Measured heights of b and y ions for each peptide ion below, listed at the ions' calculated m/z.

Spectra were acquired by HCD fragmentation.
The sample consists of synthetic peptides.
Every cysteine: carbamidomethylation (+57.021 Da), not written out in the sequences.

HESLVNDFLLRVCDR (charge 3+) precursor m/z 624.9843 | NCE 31
175.119 188 y1
267.109 443 b2
290.146 8 y2
354.141 19 b3
466.261 11 y7²⁺
467.225 20 b4
539.795 432 y8²⁺
549.245 24 y4
566.293 40 b5
597.308 28 y9²⁺
654.330 99 y10²⁺
662.854 18 b11²⁺
680.336 16 b6
703.864 124 y11²⁺
712.388 10 b12²⁺
760.406 147 y12²⁺
795.363 102 b7
803.922 999 y13²⁺
849.917 64 b14²⁺
868.443 802 y14²⁺
942.432 8 b8
1055.516 8 b9

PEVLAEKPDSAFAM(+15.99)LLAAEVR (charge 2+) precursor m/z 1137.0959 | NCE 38
175.119 201 y1
227.103 999 b2
274.187 87 y2
326.171 830 b3
439.255 155 b4
474.267 49 y4
510.292 123 b5
545.304 122 y5
639.335 96 b6
767.430 31 b7
771.472 31 y7
817.932 37 y15²⁺
1137.579 140 b11
1506.762 113 y14

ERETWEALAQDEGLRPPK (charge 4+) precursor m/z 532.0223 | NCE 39
147.113 667 y1
171.113 168 y3²⁺
244.166 349 y2
249.163 366 y4²⁺
286.151 130 b2
334.216 50 y6²⁺
341.218 649 y3
398.737 58 y7²⁺
415.194 83 b3
416.185 56 b6²⁺
456.251 310 y8²⁺
475.256 64 y13³⁺
497.319 325 y4
516.241 529 b4
520.280 273 y9²⁺
555.799 442 y10²⁺
610.404 86 y5
612.341 167 y11²⁺
647.859 165 y12²⁺
667.425 726 y6
702.321 684 b5
712.381 59 y13²⁺
796.468 520 y7
805.420 54 y14²⁺
831.363 843 b6
902.400 569 b7
911.495 999 y8
1039.553 181 y9
1110.590 170 y10

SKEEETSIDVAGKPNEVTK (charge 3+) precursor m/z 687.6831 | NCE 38
147.113 191 y1
173.092 39 b3²⁺
216.134 33 b2
248.160 154 y2
345.177 39 b3
347.229 51 y3
472.264 30 y9²⁺
474.219 53 b4
590.314 32 y5
603.262 50 b5
687.367 999 y6
687.841 50 b13²⁺
704.310 51 b6
791.342 113 b7
815.462 45 y7
872.484 137 y8
904.426 39 b8
943.521 147 y9
1019.453 210 b9
1042.589 31 y10
1118.521 38 b10
1157.616 47 y11

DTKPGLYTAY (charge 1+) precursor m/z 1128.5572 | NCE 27
182.081 3 y1
253.118 8 y2
345.177 10 b3
354.166 7 y3
442.230 15 b4
499.251 21 b5
517.229 21 y4
612.335 104 b6
630.313 7 y5
775.398 154 b7
784.388 999 y7
876.446 92 b8
912.483 115 y8
947.483 154 b9
1013.530 257 y9

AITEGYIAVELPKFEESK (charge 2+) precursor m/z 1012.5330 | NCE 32
147.113 50 y1
185.128 226 b2
234.145 151 y2
286.176 142 b3
363.187 58 y3
415.219 99 b4
472.240 135 b5
492.230 100 y4
635.304 317 b6
638.843 27 y11²⁺
639.298 178 y5
695.385 22 y12²⁺
748.388 91 b7
767.393 56 y6
776.917 28 y13²⁺
805.427 62 y14²⁺
819.425 63 b8
864.446 999 y7
869.949 25 y15²⁺
918.493 36 b9
920.472 52 y16²⁺
977.530 334 y8
1047.536 39 b10
1106.573 356 y9
1160.620 10 b11
1205.641 334 y10
1276.678 688 y11
1389.762 291 y12
1552.826 53 y13
1609.847 104 y14
1738.890 31 y15
1790.921 10 b16
1839.938 23 y16

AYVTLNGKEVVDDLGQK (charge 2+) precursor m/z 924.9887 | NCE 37
147.113 169 y1
235.108 999 b2
275.171 84 y2
332.193 326 y3
334.176 218 b3
435.224 184 b4
445.277 296 y4
548.308 26 b5
560.304 189 y5
594.317 10 y11²⁺
645.340 10 b12²⁺
651.338 23 y12²⁺
675.331 213 y6
707.880 17 y13²⁺
719.372 17 b7
759.396 11 b14²⁺
774.399 174 y7
807.938 14 y15²⁺
873.468 147 y8
976.510 43 b9
1002.510 136 y9
1075.578 22 b10
1130.605 44 y10
1187.627 99 y11
1301.670 84 y12
1404.701 10 b13
1414.754 29 y13
1515.801 32 y14

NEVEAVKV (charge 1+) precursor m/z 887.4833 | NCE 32
244.093 535 b2
246.181 355 y2
343.161 662 b3
345.250 132 y3
416.287 216 y4
472.204 534 b4
543.241 999 b5
545.329 165 y5
642.309 257 b6
644.398 111 y6

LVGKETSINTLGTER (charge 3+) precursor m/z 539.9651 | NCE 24
175.119 23 y1
213.160 205 b2
270.181 4 b3
288.161 38 y5²⁺
304.162 14 y2
338.685 38 y6²⁺
358.203 13 b7²⁺
395.706 46 y7²⁺
398.276 7 b4
405.209 59 y3
414.745 21 b8²⁺
452.248 12 y8²⁺
462.231 999 y4
471.766 110 b9²⁺
522.290 262 b10²⁺
527.319 11 b5
575.315 345 y5
578.832 22 b11²⁺
607.343 5 b12²⁺
628.366 22 b6
674.857 5 y12²⁺
676.362 222 y6
703.368 541 y13²⁺
715.398 167 b7
752.902 100 y14²⁺
790.405 230 y7
828.483 145 b8
903.489 9 y8
942.525 65 b9
990.521 9 y9
1043.573 66 b10
1091.569 7 y10
1220.612 6 y11

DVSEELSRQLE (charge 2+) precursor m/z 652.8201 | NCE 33
148.060 334 y1
215.103 659 b2
261.145 179 y2
302.135 165 b3
389.203 29 y3
431.177 56 b4
545.304 177 y4
560.220 60 b5
632.336 716 y5
745.420 669 y6
874.463 637 y7
916.437 254 b8
1003.505 338 y8
1044.496 275 b9
1090.537 999 y9
1157.580 64 b10

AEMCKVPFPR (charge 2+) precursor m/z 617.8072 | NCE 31
175.119 238 y1
201.087 252 b2
272.172 181 y2
332.127 112 b3
452.247 131 y7²⁺
492.158 116 b4
516.293 999 y4
582.289 137 y9²⁺
615.361 556 y5
719.321 277 b6
743.456 350 y6
903.487 378 y7
963.443 126 b8
1034.527 243 y8